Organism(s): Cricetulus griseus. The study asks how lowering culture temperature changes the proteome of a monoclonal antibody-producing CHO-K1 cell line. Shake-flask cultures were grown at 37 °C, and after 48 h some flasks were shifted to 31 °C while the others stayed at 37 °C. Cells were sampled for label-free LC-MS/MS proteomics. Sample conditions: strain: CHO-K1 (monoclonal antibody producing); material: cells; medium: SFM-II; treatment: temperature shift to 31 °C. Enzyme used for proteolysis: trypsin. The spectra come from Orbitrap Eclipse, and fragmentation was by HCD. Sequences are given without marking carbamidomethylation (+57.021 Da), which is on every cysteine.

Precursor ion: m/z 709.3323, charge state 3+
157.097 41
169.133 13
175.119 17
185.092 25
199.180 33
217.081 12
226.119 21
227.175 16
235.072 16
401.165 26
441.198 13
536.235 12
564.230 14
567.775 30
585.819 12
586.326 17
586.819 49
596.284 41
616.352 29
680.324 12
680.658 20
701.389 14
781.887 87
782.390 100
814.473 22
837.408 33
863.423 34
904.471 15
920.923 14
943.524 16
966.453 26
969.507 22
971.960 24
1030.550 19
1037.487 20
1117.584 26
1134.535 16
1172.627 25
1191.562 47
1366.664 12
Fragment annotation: 616.35: y5 | 904.47: y7 +CK | 1366.66: y11 | 781.89: y13²⁺ +PV | 863.42: y14²⁺ +Y | 920.92: y15²⁺ +D | 680.32: y17³⁺ +PT | 185.09: b2 +SP | 401.17: b4 +TD | 564.23: b5 +Y | 157.10: a2 | 536.24: a5 | 441.20: int. PVED | 680.66: y17³⁺ 13C | 782.39: y13²⁺ 13C
Leading candidate: SPTDYPVEDAFCKPQLMK, probability 0.90
Molecular formula: C94H144N22O30S2
Calculated monoisotopic mass: 2124.9860 Da
Bonds covered: 8 of 17
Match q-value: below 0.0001
Another precursor seems to contribute: ILGPAESDEFLAR, 2+, precursor 709.37. Ions: 175.12: y1 | 227.18: b2 | 837.41: y7 | 966.45: y8 | 1037.49: y9 | 1134.54: y10 | 1191.56: y11